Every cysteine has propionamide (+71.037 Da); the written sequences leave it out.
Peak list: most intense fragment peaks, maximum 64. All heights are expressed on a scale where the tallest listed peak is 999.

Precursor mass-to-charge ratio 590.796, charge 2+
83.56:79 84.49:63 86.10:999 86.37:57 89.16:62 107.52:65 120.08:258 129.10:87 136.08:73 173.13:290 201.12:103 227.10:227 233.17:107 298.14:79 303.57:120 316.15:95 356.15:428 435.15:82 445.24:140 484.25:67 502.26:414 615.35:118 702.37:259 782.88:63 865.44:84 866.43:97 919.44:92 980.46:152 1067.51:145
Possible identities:
  LSDYSIGPNSK 0.99
Formula: C51H81N13O19
Monoisotopic mass: 1179.5772 Da
Protein match: Ubiquitin-like protein 4A (UBL4A, Q3SZ34)
Taxon: Bos taurus
Observed mass: 1179.577 Da
Ion assignments:
445.24 y4
502.26 y5
615.35 y6
702.37 y7
865.44 y8
980.46 y9
1067.51 y10
201.12 b2
316.15 b3
129.10 y1-18
484.25 y5-18
298.14 b3-18
173.13 a2
86.10 immonium L/I
136.08 immonium Y

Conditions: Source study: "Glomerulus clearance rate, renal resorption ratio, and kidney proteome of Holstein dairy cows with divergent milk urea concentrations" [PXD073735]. The sample derives from Bos taurus. Sample details: strain: German Holstein; material: kidney cortex and medulla; medium: total mixed ration, 15% crude protein. Enzyme: trypsin. The data come from Q Exactive HF.